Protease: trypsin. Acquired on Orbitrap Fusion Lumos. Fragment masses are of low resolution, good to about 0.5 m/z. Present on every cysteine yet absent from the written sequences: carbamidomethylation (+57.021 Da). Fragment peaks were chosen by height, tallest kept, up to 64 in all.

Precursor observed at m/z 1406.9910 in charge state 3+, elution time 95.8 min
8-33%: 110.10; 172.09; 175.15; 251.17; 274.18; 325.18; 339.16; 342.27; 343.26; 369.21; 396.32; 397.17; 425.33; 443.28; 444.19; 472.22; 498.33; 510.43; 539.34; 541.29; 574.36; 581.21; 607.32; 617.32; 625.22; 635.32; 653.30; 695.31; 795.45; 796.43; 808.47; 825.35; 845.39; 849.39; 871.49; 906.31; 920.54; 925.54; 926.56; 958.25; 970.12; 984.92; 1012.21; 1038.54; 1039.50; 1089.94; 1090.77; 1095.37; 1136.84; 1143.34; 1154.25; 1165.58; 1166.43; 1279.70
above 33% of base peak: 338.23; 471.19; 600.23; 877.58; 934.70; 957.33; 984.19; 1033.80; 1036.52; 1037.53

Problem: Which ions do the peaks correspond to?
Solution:
- imm. H, 110.10
- y1+, 175.15
- y2+, 338.23
- b3+, 342.27
- a4+, 443.28
- b4+, 471.19
- b4+ isotope, 472.22
- y5+, 581.21
- b5+, 600.23
- y6+, 695.31
- y7+, 808.47
- b7+, 825.35
- b15++, 877.58
- b17++, 934.70
- b18++, 984.19
- b19++, 1033.80
- y9+, 1036.52
- b20++, 1089.94
- b21++, 1154.25
- y10+, 1165.58
- y10+ isotope, 1166.43

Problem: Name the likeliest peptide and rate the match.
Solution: GFHEEPQVLHYDADDGGVVLQPGMTFTIEPMLNAGDYR 99%